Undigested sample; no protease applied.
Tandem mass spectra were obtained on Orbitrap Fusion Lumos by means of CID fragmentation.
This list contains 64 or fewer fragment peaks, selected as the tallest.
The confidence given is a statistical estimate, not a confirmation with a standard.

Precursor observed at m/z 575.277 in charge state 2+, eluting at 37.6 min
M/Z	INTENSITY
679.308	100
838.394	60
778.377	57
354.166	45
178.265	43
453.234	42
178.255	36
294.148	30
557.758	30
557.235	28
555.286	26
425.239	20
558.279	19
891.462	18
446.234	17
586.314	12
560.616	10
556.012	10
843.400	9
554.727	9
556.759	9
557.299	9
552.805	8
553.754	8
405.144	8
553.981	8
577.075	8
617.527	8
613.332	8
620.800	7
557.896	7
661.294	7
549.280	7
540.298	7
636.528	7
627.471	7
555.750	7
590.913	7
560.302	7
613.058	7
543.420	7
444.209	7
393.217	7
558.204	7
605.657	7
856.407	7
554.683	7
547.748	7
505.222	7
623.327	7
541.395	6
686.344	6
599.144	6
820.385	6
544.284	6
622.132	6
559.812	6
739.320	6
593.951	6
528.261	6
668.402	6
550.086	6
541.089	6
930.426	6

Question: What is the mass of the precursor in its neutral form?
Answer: 1148.539 Da; that is (m/z − 1.00728) times 2.

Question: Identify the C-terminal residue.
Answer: It is methionine (M).

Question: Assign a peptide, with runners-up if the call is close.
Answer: EEIVDGNVKM[+15.9949]
Confidence: confident

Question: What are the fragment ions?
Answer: {"y2": 294.15, "y3": 393.22, "y6": 679.31, "y7": 778.38, "y8": 891.46, "y8++": 446.23, "b8": 856.41, "y6-H2O": 661.29, "b3-H2O": 354.17, "b4-H2O": 453.23, "b7-H2O": 739.32, "b8-H2O": 838.39}